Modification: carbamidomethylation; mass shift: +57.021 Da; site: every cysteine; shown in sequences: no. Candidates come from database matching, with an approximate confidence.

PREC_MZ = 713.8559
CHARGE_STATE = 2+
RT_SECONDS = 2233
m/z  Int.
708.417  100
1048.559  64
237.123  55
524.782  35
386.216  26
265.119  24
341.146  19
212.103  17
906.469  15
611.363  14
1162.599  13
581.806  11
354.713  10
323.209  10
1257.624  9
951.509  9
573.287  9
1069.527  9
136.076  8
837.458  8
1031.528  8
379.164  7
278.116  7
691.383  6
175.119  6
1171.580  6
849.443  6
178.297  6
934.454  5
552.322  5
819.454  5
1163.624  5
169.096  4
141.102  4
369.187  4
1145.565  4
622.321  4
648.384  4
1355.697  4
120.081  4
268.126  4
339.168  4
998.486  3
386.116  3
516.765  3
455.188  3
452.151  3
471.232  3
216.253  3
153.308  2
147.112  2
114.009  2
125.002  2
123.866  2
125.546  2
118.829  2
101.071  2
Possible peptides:
1. TYNPNEPPKPNR [secure]
Mods: none | Elemental formula: C62H95N19O20 | Monoisotopic mass: 1425.7001 Da | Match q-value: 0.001 | Protein match: Fibrinogen gamma chain (FGG, A0A6J2DFB1) | Observed mass: 1425.697 Da | Order taken from the database: T1-Y2, P8-K9, P10-N11
Assignments:
  136.08 Imm-Y
  175.12 y1
  212.10 internal NP
  237.12 a2
  265.12 b2
  278.12 internal YN
  323.21 internal PPK
  341.15 internal PNE
  354.71 y6(2+)
  369.19 y3-NH3
  379.16 b3
  386.22 y3
  455.19 internal NPNE
  524.78 y9(2+)
  573.29 y10-NH3(2+)
  581.81 y10(2+)
  611.36 y5
  691.38 y6-NH3
  708.42 y6
  819.45 y7-H2O
  837.46 y7
  951.51 y8
  1031.53 y9-NH3
  1048.56 y9
  1145.57 y10-NH3
  1162.60 y10

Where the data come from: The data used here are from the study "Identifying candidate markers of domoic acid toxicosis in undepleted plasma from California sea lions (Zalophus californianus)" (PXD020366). Sample organism: Zalophus californianus. Sample conditions: material: plasma, undepleted. Enzyme used for proteolysis: trypsin. Spectra from Orbitrap Fusion Lumos.